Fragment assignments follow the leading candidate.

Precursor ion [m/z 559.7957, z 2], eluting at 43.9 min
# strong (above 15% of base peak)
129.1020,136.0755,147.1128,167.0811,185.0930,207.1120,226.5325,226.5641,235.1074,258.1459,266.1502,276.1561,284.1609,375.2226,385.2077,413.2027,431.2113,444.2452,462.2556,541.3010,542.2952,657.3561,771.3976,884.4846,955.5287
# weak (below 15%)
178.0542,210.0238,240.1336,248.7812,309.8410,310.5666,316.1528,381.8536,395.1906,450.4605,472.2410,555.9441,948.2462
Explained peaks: y1 at 147.1128, y2 at 276.1561, y6 at 657.3561, y7 at 771.3976, y8 at 884.4846, y9 at 955.5287, b2 at 235.1074, y1-H2O at 129.1020, y2-H2O at 258.1459, y3-NH3 at 316.1528, y5-H2O at 542.2952, a2 at 207.1120, imm(Y) at 136.0755
What it could be:
1. YAINPLNGEK: confident
Mods: none
Theoretical neutral mass: 1117.5768 Da
Precursor mass error: +0.1 ppm
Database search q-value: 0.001
Protein match: Leucine--tRNA ligase (leuS, A0A1M7RUM5)
Position in protein: 309-318
Taxon: Fervidobacterium gondwanense

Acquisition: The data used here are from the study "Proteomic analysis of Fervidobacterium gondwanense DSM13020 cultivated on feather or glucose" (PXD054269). The sample originates from Fervidobacterium gondwanense DSM 13020. Conditions of this sample: strain: DSM 13020; genome: CP126501. Proteolytic enzyme: trypsin. Instrument = Orbitrap Exploris 480.